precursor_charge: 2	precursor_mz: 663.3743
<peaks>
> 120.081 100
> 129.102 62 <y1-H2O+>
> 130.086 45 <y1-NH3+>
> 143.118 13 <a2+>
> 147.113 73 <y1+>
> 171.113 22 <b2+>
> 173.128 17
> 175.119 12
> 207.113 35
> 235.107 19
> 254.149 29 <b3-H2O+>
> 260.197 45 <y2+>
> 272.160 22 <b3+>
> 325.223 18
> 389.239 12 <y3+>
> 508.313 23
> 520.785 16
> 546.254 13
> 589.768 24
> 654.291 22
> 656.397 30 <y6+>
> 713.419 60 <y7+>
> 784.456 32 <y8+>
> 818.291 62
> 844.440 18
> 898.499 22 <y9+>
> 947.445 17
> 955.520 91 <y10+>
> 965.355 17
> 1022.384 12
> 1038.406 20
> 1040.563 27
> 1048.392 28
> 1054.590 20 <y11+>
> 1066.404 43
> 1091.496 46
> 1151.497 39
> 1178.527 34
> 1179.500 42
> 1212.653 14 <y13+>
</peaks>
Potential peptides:
1. IGTVGNAGPGIELK	near certain, 99%
PTMs: none | Calculated monoisotopic mass: 1324.7351 Da | Error: -0.8 ppm | Matched intensity: 46% | Bond coverage: 11 of 13 | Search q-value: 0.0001 | Source protein: Long-chain-fatty-acid--CoA ligase, putative (VC_2341, Q9KPM6) | Protein positions: 368-381 | Measured neutral mass: 1324.734 Da

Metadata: The material is from Vibrio cholerae O1 biovar El Tor str. N16961. Conditions of this sample: material: cell lysate immunoprecipitate; genotype: wild type with SPA-tagged vcdP over-expression plasmid; treatment: anti-FLAG pull-down; medium: LB; time: mid-log phase. Enzyme: trypsin. Run on Q Exactive Plus, fragmented with HCD.